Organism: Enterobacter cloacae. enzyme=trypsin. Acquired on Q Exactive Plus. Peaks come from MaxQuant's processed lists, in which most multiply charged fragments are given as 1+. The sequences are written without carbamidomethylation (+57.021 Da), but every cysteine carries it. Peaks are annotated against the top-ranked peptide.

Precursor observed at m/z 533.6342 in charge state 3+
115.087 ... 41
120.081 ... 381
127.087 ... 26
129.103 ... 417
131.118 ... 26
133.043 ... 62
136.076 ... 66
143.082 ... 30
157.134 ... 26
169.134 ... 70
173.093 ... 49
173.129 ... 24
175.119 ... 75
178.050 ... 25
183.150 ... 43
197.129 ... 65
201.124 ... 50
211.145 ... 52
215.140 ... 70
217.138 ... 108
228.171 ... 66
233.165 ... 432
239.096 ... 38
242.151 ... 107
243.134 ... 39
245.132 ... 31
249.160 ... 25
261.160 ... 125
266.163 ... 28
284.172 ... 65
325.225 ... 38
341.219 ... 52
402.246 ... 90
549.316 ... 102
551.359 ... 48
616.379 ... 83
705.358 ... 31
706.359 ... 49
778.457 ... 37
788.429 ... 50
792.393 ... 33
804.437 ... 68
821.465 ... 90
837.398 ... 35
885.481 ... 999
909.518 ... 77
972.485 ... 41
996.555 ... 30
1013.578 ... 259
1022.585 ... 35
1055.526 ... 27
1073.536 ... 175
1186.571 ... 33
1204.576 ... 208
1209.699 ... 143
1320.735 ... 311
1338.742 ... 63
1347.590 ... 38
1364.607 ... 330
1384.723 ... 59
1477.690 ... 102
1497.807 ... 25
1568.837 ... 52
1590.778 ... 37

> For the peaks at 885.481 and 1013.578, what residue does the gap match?
Here the gap is 128.097, a match for lysine (K) with its residue mass of 128.095.

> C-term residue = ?
R = arginine.

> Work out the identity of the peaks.
175.119  y1+
402.246  y3+
616.379  y5+
788.429  y7+
885.481  y8+
1013.578  y9+
1209.699  y11+
1338.742  y12+
261.160  b2+
996.555  y9-NH3+
1320.735  y12-H2O+
233.165  a2+
169.134  PV-CO internal
197.129  PV internal
215.140  TI internal
228.171  VK internal
242.151  IQ internal
243.134  IE internal
325.225  PVK internal
341.219  IQV internal
120.081  Imm-F

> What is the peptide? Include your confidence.
FIEPVKPGDTIQVR
Probability correct: 99%
Lower-ranked matches: n/a

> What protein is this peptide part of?
Phenylacetic acid degradation bifunctional protein PaaZ (paaZ, A0A7H8UH34), residues 614 to 627; number of other genes with the same peptide: 8.